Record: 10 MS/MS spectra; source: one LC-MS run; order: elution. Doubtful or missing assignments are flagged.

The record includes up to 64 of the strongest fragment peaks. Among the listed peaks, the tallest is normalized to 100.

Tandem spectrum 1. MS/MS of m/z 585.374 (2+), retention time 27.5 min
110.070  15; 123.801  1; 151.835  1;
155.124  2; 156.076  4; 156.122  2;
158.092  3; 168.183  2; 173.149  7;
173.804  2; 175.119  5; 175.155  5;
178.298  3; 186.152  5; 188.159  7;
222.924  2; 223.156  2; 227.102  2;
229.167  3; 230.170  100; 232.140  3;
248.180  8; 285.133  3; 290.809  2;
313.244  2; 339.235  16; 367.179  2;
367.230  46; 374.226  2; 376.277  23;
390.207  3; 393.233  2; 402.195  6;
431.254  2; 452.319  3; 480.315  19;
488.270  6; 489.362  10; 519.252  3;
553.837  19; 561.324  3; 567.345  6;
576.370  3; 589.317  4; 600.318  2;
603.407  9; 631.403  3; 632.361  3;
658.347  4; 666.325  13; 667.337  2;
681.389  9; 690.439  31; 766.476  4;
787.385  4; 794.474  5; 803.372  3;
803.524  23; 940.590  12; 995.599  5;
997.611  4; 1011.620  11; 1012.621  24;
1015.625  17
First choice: no confident match

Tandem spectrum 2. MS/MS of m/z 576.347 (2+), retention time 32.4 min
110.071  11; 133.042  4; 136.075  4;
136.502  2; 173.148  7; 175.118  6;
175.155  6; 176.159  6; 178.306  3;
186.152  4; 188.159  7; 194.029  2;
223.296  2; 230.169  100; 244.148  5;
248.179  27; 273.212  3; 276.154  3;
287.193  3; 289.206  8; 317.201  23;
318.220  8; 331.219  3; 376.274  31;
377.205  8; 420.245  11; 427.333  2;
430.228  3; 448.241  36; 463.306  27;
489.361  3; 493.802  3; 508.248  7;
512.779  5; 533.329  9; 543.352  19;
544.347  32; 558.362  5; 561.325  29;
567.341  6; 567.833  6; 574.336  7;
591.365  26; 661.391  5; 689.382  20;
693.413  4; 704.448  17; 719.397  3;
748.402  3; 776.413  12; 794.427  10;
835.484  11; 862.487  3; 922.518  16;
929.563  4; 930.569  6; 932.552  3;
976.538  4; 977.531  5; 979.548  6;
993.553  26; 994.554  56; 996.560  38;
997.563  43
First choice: unknown

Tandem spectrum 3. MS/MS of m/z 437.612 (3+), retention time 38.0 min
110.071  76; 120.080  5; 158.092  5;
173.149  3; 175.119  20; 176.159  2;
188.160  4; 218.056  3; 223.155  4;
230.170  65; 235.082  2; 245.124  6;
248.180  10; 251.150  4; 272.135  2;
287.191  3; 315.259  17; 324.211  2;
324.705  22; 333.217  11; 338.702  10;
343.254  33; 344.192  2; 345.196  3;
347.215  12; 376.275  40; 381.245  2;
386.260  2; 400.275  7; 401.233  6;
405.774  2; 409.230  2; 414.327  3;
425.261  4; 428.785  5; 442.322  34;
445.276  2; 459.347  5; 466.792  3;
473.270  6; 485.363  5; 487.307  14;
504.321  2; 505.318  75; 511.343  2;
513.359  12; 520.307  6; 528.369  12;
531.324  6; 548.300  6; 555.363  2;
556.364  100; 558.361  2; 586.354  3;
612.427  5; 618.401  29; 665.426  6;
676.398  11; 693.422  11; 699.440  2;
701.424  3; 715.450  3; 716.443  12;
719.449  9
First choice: (tmt)-IVNHLEK(tmt), very likely, 85% or none of these, long shot, 15%
Labelled peaks:
  556.364 b3+
  110.071 imm H
  505.318 y2+
  230.170 whole tag
  376.275 y1+
  442.322 b2+
  343.254 b1+
  618.401 y3+
  315.259 a1+
  487.307 y2-H2O+
  347.215 b4++
  528.369 a3+
  693.422 b4+
  676.398 b4-NH3+
  338.702 b4-NH3++
  665.426 a4+
  251.150 internal HL
  223.155 internal HL-CO
  414.327 a2+

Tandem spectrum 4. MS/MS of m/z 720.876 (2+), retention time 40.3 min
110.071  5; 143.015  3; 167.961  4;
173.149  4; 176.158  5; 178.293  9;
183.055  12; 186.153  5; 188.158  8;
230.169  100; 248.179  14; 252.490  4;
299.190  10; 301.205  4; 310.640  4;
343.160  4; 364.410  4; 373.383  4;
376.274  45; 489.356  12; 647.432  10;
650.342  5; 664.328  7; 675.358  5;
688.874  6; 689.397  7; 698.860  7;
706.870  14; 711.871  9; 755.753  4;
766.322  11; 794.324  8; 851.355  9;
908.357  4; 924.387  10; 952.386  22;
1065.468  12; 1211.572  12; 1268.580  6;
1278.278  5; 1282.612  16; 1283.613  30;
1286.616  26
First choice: not identified

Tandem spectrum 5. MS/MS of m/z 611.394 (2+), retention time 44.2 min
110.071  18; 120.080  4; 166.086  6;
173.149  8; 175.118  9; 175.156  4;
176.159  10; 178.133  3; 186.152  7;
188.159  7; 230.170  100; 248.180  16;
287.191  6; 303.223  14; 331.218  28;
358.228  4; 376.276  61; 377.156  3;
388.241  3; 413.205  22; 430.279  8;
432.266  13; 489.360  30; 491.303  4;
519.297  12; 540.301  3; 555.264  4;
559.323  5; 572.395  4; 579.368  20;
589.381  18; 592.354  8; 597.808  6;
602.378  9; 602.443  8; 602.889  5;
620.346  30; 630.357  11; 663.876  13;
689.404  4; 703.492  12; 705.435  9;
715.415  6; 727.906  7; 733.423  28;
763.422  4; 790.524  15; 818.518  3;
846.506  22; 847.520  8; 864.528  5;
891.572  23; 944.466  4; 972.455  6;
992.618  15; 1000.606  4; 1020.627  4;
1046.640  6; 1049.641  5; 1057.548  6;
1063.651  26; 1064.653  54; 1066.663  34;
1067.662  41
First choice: (tmt)-TTSTLLK(tmt), very likely, 85% or none of these, long shot, 15%
Labelled peaks:
  230.170 whole tag
  376.276 y1+
  489.360 y2+
  620.346 b4+
  733.423 b5+
  331.218 b1+
  891.572 y6+
  846.506 b6+
  790.524 y5+
  303.223 a1+
  432.266 b2+
  703.492 y4+
  519.297 b3+
  705.435 a5+
  592.354 a4+
  602.443 y3+
  715.415 b5-H2O+
  491.303 a3+
  818.518 a6+

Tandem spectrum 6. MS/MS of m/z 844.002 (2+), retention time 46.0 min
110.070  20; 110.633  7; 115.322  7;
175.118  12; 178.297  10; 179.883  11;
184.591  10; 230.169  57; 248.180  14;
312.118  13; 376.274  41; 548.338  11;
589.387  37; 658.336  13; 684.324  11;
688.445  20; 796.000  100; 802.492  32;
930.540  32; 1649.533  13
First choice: no confident match

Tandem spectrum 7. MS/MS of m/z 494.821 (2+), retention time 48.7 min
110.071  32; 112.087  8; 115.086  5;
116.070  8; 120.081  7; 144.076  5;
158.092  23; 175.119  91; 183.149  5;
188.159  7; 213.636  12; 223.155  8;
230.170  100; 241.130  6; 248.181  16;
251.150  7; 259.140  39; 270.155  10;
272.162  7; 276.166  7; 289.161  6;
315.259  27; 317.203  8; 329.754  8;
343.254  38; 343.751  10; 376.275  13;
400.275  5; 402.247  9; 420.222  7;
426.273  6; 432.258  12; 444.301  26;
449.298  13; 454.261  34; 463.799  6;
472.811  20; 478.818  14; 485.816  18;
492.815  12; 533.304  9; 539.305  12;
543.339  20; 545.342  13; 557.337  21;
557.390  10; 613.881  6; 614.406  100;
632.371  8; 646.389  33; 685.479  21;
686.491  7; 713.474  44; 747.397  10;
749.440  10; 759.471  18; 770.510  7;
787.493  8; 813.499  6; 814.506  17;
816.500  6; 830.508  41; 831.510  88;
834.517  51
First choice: (tmt)-LTLGVTR, likely, 75% or none of these, long shot, 25%
Labelled peaks:
  230.170 whole tag
  614.406 b4+
  175.119 y1+
  713.474 b5+
  259.140 y2-NH3+
  343.254 b1+
  646.389 y6+
  315.259 a1+
  444.301 b2+
  158.092 y1-NH3+
  685.479 a5+
  485.816 precursor-H2O++
  545.342 y5+
  432.258 y4+
  557.390 b3+
  112.087 imm R-NH3
  276.166 y2+
  272.162 internal TLG

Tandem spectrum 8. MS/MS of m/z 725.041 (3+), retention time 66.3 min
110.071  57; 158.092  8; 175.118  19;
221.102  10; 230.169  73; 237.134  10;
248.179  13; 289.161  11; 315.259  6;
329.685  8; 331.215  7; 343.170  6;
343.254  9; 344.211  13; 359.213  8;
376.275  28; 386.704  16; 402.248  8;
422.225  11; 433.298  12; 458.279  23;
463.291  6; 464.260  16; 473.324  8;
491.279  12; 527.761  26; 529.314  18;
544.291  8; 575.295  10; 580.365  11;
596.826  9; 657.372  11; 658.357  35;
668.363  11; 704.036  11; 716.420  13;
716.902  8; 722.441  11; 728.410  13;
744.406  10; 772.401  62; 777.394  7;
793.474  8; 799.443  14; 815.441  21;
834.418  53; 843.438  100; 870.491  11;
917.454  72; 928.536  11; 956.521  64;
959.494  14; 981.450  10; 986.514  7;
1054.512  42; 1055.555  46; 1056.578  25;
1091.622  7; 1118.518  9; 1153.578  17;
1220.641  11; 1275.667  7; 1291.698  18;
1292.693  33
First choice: none found

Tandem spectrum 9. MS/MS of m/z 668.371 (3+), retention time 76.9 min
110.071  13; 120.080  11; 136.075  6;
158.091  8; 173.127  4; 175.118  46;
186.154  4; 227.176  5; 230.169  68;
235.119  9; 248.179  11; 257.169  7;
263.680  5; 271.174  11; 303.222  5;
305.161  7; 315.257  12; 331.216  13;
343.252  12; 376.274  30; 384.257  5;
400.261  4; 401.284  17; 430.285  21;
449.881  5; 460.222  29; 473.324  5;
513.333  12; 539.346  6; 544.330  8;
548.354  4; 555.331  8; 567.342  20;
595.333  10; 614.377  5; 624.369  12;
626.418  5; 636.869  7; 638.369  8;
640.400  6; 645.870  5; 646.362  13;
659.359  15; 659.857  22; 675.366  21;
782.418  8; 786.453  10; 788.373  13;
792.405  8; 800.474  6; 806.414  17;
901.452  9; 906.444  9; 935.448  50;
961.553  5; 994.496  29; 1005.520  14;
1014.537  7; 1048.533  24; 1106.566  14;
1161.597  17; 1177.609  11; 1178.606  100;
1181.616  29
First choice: unidentified

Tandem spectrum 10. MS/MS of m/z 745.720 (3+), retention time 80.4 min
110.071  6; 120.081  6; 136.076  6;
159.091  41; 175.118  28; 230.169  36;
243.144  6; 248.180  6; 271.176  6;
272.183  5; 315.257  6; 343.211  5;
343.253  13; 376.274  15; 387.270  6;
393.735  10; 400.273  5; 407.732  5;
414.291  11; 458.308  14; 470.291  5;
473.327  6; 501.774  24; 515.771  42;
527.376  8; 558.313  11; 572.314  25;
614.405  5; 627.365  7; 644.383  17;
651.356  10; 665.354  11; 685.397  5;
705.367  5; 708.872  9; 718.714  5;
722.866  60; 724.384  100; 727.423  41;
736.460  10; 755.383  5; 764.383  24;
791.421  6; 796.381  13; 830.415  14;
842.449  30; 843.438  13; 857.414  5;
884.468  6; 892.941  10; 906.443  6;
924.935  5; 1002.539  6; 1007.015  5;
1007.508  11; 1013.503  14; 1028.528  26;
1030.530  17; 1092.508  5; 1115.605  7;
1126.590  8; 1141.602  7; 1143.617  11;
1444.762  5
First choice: no confident match

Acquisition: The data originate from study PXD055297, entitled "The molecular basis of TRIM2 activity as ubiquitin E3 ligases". Organisms in this study: Homo sapiens and Mus musculus. The sample: method: TMT isobaric labelling, high pH reversed-phase fractionation, nanoLC-MS/MS DDA; fraction: fraction 3. The peptides result from digestion with trypsin. Fragmented using HCD.